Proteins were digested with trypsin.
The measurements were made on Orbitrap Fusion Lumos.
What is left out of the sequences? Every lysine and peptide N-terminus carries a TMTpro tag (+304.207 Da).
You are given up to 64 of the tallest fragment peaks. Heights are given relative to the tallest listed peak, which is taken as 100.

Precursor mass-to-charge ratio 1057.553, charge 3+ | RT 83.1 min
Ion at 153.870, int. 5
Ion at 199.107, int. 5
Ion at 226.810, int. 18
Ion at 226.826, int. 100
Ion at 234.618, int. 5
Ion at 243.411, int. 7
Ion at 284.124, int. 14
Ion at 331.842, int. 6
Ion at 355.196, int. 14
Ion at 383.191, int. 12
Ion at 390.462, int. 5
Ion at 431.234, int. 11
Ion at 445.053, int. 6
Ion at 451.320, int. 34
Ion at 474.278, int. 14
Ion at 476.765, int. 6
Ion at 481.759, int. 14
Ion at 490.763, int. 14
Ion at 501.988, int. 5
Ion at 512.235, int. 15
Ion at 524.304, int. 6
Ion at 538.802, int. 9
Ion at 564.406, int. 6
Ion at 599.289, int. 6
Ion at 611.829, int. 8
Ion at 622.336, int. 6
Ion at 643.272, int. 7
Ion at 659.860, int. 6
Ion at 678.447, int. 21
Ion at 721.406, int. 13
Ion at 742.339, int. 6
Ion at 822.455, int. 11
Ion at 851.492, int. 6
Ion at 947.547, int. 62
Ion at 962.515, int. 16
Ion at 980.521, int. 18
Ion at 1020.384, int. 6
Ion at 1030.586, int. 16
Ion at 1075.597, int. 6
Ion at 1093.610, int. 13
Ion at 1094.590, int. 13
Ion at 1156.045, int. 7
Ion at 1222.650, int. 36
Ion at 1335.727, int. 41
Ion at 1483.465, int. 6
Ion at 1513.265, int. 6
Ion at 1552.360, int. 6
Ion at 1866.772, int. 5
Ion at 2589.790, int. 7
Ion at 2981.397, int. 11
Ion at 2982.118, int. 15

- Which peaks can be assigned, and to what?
    451.320 y1+ +K
  564.406 y2+ +I
  678.447 y3+ +N
  947.547 y6+ +PGD
  474.278 y6++
  1094.590 y7+ +M[Oxidation]
  622.336 b3+ +TTD
  721.406 b4+ +V
  822.455 b5+ +T
  980.521 b7+ +GT
  1093.610 b8+ +I
  1222.650 b9+ +E
  1335.727 b10+ +L
  1030.586 y7-CH4SO+
  962.515 b7-H2O+
  1075.597 b8-H2O+
  284.124 int PEG
  383.191 int PEGV
  512.235 int PEGVE
  643.272 int PEGVEM

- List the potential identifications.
  TTDVTGTIELPEGVEMVM[Oxidation]PGDNIK, probability 0.95

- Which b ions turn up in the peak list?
  b3, b4, b5, b7, b8, b9 and b10.

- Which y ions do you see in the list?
  y1, y2, y3, y6 and y7.

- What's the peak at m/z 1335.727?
  Ion b10+ is the peak at m/z 1335.727: the first 10 residues (TTDVTGTIEL), charge 1+.